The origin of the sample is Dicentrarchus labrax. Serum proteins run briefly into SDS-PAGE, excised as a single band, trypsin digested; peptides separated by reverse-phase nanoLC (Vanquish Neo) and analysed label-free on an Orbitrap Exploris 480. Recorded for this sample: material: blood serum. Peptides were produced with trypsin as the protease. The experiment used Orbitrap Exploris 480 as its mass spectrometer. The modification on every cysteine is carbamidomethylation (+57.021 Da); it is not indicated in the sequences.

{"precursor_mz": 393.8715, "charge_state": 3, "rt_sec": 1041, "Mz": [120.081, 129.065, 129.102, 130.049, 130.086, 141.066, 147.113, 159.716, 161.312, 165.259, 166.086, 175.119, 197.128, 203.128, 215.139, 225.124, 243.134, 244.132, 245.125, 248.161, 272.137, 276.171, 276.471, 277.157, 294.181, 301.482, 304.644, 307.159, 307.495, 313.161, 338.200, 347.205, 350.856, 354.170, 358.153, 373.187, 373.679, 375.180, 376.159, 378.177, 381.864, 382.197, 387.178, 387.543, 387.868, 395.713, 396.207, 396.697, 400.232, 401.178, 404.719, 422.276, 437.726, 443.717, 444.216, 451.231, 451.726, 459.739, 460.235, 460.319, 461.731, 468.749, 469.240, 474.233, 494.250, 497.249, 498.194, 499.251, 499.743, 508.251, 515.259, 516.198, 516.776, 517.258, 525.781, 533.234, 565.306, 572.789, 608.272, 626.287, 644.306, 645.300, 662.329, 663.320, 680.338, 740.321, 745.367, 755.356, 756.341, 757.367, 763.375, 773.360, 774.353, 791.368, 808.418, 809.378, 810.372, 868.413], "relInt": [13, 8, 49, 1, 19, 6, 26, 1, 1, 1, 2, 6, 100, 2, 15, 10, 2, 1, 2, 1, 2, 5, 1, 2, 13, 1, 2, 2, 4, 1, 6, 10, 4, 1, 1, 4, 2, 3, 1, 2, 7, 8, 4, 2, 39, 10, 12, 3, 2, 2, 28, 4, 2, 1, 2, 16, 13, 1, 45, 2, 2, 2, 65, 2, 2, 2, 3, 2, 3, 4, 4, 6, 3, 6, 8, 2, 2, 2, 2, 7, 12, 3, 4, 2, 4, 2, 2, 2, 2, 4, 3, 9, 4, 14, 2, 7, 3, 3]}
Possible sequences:
1) ELQ[+0.9840]DRDKFK, firm, 99%
Chemical formula: C51H82N14O18 | Mass error: -0.4 ppm | Stretches of unproven order: R5-D6
Ion assignments: y1 +K at 147.113 | y2 +F at 294.181 | y3 +K at 422.276 | y5^2 +RD at 347.205 | y6^2 +D at 404.719 | y7^2 +Q[+0.9840] at 469.240 | y7^3 at 313.161 | y8^2 +L at 525.781 | y8^3 at 350.856 | b2 +EL at 243.134 | b7^2 at 443.717 | y1-H2O at 129.102 | y1-NH3 at 130.086 | y2-H2O at 276.171 | y2-NH3 at 277.157 | y3-NH3^2 at 203.128 | y5-H2O^2 at 338.200 | y6-H2O^2 at 395.713 | y6-NH3^2 at 396.207 | y7-H2O^2 at 460.235 | y8-H2O^2 at 516.776 | b2-H2O at 225.124 | b3-H2O at 354.170 | b6-H2O at 740.321 | b7-H2O at 868.413 | b8-H2O^2 at 508.251 | a2 at 215.139 | p-H2O^3 at 387.868 | int DR at 272.137 | int RDK at 400.232 | int Q[+0.9840]DR at 401.178 | int DRDK at 515.259 | F immonium at 120.081